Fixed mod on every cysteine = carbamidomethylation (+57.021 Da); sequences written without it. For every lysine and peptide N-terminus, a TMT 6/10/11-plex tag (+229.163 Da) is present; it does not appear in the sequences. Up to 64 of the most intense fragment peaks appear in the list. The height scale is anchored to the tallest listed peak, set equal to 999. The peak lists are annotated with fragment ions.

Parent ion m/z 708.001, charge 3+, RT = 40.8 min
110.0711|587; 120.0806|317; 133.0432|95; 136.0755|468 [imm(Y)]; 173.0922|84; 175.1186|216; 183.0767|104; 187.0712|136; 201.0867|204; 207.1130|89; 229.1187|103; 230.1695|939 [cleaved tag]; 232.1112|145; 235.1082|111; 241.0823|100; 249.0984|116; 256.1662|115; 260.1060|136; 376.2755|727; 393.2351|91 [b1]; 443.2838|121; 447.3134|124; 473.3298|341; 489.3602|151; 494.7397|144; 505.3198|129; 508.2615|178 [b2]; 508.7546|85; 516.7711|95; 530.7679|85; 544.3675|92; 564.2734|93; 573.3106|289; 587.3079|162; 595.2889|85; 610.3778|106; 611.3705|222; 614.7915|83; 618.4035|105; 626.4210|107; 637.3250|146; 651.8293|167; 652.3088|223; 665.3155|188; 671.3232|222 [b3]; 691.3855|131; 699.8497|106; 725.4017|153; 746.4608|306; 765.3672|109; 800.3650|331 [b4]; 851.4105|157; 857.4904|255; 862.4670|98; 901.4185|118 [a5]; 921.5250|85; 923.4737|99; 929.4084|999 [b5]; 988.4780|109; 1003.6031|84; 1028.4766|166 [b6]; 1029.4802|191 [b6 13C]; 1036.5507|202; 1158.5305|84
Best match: YDYEEVEAEGANKM(ox)
Chance of being right: 25%
Observed mass: 2120.981 Da

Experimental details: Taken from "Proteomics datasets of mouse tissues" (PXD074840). The sample was obtained from Mus musculus. Experimental condition: strain: C57BL/6N; sex: male and female mixed in TMT set. The digestion used trypsin. Instrument: Orbitrap Exploris 240 (fragmentation by HCD).